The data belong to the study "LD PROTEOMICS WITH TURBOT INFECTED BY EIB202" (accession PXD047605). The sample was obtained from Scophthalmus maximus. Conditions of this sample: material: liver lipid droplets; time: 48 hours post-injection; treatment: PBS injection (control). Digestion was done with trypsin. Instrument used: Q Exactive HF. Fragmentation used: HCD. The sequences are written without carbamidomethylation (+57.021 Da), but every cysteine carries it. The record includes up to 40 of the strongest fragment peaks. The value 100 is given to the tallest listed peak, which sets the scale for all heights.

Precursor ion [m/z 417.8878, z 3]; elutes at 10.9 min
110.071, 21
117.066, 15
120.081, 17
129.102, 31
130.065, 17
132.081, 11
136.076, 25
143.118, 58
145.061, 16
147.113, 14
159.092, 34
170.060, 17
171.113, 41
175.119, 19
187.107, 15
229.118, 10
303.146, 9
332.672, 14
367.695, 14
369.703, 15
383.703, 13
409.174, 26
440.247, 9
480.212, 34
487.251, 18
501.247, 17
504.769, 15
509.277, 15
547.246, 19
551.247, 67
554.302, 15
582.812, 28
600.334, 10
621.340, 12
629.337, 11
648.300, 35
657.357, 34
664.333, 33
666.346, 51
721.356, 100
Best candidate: SGVELHKPTHF
P(correct): 0.99
Other possibilities: none close
Calculated monoisotopic mass: 1250.6408 Da; Share of listed intensity explained: 20%; Cleavages seen: 8 of 10; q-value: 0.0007; Order not shown by the fragments: P8-T9, H10-F11
Peak annotations: 582.812: y10^2, 110.071: imm(H), 501.247: y4, 120.081: imm(F), 145.061: b2, 117.066: a2, 504.769: y8^2, 554.302: y9^2, 367.695: b7-17^2, 383.703: y6^2, 629.337: y5, 303.146: y2, 440.247: y7^2